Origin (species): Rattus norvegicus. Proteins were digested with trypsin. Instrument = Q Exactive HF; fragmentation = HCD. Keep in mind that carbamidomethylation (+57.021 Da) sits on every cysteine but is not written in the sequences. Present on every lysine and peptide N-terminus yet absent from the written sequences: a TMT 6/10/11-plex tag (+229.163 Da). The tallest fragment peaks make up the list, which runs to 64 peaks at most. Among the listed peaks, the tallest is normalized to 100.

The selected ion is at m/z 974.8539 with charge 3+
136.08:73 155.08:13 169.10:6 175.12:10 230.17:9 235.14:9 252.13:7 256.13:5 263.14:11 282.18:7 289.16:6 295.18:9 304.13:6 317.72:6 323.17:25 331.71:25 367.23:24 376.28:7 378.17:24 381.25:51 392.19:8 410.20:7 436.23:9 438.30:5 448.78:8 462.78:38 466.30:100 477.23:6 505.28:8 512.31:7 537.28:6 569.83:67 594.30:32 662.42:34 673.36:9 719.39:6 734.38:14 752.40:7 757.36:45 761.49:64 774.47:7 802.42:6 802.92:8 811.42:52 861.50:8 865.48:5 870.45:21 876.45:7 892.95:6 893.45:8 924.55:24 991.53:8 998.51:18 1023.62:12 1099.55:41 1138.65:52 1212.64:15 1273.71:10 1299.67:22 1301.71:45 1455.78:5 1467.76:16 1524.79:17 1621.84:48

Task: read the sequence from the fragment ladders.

The precursor ion (m/z 974.8539, charge 3+) has a neutral mass of 2921.540 Da.

y-ion ladder, read starting at the C-terminus, from H2O plus a proton (19.018):
y1 175.12: +156.10 = R
y2 289.16: +114.04 = N
y3 436.23: +147.07 = F
y4 537.28: +101.05 = T
y5 594.30: +57.02 = G
y6 757.36: +163.06 = Y
y7 870.45: +113.09 = L/I
y8 998.51: +128.06 = Q
y9 1099.55: +101.04 = T
y10 1212.64: +113.09 = L/I
y11 1299.67: +87.03 = S
y13 1467.76: +168.09 = possibly A + P (order not shown)
y14 1524.79: +57.03 = G
y15 1621.84: +97.05 = P
Last y ion to MH+: 1300.71 = an unread stretch

We read the b series from the N-terminus, starting from a proton (1.007):
b1 367.23: +366.22 = H with the terminal +229.16
b2 466.30: +99.07 = V
b4 662.42: +196.12 = possibly P + V (order not shown)
b5 761.49: +99.07 = V
b6 924.55: +163.06 = Y
b7 1023.62: +99.07 = V
b8 1138.65: +115.03 = D
b9 1301.71: +163.06 = Y
b11 1455.78: +154.07 = possibly G + P (order not shown)

Together the steps give HV(196.12 Da)VYVDYPG(168.09 Da)SLTQLYGTFNR, with each open stretch written as its mass. L stands for leucine or isoleucine, which have the same mass.

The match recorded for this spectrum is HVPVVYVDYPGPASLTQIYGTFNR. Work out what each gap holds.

The gap of 196.12 is PV, calculated 196.121.
The gap of 168.09 is PA, calculated 168.090.
Calculated mass 2921.528 Da; observed 2921.540 Da.

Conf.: very high, 99%
Marked peaks: 175.12 -> y1, 289.16 -> y2, 436.23 -> y3, 537.28 -> y4, 594.30 -> y5, 757.36 -> y6, 870.45 -> y7, 998.51 -> y8, 1099.55 -> y9, 1212.64 -> y10, 1299.67 -> y11, 1467.76 -> y13, 734.38 -> y13^2, 1524.79 -> y14, 1621.84 -> y15, 811.42 -> y15^2, 892.95 -> y16^2, 367.23 -> b1, 466.30 -> b2, 282.18 -> b3^2, 662.42 -> b4, 331.71 -> b4^2, 761.49 -> b5, 381.25 -> b5^2, 924.55 -> b6, 462.78 -> b6^2, 1023.62 -> b7, 512.31 -> b7^2, 1138.65 -> b8, 569.83 -> b8^2, 1301.71 -> b9, 1455.78 -> b11, 802.42 -> y15-18^2, 802.92 -> y15-17^2, 719.39 -> b11-18^2, 438.30 -> a2, 1273.71 -> a9, 155.08 -> int. PG, 169.10 -> int. PA, 235.14 -> int. VY-28, 252.13 -> int. PGP, 256.13 -> int. PAS, 263.14 -> int. VY, 323.17 -> int. PGPA, 378.17 -> int. YVD, 410.20 -> int. PGPAS, 673.36 -> int. PVVYVD, 136.08 -> Y immonium, 230.17 -> cleaved tag, 893.45 -> y16^2 13C